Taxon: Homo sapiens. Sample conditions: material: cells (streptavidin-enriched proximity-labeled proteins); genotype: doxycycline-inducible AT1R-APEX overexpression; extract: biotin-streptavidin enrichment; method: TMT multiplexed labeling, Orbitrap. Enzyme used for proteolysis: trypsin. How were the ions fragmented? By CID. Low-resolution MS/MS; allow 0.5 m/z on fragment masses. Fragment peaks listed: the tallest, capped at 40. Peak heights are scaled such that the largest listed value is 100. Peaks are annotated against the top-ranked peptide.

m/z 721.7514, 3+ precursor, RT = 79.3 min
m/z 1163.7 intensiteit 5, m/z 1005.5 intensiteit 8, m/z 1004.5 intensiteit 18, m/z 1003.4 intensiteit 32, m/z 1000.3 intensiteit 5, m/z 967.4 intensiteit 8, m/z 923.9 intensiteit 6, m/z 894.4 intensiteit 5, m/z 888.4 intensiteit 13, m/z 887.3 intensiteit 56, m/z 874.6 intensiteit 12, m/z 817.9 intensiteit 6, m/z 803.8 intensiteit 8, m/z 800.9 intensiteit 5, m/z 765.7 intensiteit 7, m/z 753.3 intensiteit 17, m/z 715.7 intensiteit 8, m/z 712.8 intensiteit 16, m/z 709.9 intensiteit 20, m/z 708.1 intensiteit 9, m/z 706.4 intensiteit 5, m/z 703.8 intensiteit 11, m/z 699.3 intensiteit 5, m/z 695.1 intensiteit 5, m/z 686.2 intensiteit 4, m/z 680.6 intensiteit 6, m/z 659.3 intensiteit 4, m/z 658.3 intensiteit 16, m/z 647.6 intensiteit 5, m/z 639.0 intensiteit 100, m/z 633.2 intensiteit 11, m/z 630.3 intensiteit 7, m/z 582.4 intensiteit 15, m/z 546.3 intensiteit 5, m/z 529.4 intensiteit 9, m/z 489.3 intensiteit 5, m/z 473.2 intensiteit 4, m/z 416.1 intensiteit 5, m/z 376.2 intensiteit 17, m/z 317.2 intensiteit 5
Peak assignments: none made
Proposed sequence: unassigned